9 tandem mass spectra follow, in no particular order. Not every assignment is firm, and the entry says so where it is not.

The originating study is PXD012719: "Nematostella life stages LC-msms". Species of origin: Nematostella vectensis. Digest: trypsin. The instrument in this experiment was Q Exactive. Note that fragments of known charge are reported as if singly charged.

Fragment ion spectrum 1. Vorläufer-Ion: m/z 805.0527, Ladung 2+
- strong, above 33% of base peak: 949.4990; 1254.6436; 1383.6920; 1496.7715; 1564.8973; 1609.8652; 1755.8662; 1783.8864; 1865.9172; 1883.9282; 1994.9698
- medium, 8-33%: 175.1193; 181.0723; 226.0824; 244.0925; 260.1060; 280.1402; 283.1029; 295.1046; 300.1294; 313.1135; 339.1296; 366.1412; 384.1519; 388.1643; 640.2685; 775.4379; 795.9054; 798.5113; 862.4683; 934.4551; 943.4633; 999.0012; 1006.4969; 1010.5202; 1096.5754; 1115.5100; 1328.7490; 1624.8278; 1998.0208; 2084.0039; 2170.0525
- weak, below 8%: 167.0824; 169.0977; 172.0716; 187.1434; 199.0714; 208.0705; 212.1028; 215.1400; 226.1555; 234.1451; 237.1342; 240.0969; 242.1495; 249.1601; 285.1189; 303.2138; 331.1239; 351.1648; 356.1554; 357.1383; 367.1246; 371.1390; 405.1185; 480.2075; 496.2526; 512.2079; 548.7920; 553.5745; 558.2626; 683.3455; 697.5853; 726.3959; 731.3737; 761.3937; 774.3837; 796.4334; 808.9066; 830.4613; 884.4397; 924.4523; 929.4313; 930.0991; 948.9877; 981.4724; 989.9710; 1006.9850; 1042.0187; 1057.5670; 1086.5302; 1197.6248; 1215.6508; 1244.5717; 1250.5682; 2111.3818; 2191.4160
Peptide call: no peptide assigned
Measured neutral mass: 1608.091 Da

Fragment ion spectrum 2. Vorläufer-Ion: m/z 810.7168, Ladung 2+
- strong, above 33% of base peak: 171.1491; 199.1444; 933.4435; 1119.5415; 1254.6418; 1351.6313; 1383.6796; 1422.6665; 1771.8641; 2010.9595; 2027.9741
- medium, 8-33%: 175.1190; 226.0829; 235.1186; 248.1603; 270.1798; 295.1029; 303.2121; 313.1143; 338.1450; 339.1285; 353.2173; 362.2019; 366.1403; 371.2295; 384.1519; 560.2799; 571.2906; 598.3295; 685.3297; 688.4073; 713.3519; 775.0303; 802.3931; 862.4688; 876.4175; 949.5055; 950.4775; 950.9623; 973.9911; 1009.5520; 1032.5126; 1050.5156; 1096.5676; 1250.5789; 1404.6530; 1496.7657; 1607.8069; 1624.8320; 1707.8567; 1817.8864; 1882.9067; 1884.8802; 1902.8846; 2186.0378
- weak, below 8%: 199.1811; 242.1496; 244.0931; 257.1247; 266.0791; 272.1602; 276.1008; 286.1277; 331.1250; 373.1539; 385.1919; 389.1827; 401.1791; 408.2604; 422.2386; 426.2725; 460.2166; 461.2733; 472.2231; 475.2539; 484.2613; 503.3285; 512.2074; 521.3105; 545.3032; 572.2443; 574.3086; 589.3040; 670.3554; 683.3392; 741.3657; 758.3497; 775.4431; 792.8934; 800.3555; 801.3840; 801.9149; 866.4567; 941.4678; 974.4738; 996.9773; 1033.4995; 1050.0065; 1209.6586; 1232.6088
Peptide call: unknown
Measured neutral mass: 1619.419 Da

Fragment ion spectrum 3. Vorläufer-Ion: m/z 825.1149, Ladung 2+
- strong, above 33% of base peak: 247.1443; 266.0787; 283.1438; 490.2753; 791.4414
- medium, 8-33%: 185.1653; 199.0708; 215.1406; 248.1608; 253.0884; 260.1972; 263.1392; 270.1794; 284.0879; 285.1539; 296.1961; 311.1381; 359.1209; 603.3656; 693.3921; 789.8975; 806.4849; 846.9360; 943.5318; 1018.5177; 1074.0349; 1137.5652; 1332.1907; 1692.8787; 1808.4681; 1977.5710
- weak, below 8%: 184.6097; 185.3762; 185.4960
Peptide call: no reliable match
Measured neutral mass: 1648.215 Da

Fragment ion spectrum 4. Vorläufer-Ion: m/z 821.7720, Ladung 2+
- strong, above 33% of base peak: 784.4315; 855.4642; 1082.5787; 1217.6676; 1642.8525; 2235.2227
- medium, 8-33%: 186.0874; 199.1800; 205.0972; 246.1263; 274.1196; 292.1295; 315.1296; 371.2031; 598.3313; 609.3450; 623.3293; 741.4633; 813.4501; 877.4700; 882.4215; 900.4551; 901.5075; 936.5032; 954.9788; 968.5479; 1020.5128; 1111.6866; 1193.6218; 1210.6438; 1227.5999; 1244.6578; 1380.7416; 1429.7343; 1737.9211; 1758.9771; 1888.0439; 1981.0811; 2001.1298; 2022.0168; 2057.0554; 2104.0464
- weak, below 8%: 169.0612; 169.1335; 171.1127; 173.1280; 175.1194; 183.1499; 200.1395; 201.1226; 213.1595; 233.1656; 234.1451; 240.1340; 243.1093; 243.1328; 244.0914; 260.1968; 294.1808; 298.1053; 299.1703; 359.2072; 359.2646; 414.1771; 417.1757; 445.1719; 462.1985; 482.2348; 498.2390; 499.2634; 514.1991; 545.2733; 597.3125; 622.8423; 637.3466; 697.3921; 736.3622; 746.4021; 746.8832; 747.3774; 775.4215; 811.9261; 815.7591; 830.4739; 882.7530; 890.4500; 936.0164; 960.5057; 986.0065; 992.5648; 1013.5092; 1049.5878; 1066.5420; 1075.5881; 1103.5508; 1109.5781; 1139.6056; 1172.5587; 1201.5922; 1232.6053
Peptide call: unassigned
Measured neutral mass: 1641.529 Da

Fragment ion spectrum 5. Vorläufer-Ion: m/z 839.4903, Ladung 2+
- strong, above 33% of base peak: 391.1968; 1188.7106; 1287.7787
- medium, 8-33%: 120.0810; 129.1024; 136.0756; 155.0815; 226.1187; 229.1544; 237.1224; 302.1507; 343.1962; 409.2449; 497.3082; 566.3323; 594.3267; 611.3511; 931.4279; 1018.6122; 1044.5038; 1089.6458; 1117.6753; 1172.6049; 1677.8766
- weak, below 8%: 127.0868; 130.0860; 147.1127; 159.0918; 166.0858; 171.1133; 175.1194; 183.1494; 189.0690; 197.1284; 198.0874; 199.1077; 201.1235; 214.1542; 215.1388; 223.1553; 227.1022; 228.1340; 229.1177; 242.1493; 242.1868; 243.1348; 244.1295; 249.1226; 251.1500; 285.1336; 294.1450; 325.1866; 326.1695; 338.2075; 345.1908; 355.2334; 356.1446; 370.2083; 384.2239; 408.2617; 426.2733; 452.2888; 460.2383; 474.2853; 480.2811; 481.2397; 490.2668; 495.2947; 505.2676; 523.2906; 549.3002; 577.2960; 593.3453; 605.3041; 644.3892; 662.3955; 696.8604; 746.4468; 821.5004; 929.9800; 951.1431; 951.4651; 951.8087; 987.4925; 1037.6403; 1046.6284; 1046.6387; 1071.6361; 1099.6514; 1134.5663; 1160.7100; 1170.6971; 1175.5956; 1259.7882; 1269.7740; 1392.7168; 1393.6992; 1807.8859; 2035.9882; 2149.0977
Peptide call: no confident match
Measured neutral mass: 1676.966 Da

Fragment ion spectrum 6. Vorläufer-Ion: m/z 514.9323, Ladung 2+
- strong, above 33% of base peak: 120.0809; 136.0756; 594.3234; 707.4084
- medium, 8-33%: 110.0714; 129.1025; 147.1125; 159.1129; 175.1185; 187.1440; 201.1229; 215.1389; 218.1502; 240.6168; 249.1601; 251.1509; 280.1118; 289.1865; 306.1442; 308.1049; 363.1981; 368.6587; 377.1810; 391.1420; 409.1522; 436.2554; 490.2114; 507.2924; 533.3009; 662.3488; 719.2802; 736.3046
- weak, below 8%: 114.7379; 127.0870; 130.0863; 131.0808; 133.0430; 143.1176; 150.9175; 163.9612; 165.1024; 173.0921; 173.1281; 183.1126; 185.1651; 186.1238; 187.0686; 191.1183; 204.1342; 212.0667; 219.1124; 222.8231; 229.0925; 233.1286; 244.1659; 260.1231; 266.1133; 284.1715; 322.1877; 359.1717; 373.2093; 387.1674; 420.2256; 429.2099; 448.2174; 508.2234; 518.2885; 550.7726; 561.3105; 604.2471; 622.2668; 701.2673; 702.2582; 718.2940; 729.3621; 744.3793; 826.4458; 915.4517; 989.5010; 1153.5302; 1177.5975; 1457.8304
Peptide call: none found
Measured neutral mass: 1027.850 Da

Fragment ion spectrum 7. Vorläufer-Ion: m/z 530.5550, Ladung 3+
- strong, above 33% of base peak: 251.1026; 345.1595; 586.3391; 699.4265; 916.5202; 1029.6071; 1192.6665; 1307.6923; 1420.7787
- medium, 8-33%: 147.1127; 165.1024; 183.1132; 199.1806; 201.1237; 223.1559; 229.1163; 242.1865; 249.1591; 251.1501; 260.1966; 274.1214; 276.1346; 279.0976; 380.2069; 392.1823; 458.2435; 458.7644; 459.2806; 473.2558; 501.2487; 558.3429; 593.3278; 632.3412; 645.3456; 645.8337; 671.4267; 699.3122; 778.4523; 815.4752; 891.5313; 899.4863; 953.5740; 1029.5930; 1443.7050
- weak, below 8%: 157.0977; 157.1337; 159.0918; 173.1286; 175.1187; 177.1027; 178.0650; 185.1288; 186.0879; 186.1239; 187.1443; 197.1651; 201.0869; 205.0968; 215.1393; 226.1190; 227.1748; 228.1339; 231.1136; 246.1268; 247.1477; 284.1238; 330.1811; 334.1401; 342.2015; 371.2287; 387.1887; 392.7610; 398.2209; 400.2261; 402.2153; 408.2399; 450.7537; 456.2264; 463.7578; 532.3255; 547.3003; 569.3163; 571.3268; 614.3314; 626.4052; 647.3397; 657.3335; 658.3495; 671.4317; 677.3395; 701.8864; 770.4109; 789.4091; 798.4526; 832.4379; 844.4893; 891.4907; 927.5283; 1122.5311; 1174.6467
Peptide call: no confident match
Measured neutral mass: 1588.643 Da

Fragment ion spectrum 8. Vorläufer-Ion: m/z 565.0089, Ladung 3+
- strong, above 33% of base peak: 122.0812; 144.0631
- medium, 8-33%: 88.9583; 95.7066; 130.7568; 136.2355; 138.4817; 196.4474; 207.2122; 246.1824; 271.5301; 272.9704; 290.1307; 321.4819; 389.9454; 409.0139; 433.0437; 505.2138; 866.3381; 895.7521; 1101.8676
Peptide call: IPSVRQGAAIALGNVVK (25%)
Measured neutral mass: 1692.005 Da
What each peak is:
* 246.1824 = y2

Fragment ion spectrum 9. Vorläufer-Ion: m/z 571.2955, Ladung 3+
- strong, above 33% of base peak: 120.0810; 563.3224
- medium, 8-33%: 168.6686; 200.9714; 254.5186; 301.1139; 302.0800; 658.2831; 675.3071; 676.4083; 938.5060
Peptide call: NNAGETALHVM[Oxidation]ARRR (25%)
Measured neutral mass: 1710.865 Da
What each peak is:
* 563.3224 = y9 2+
* 658.2831 = b7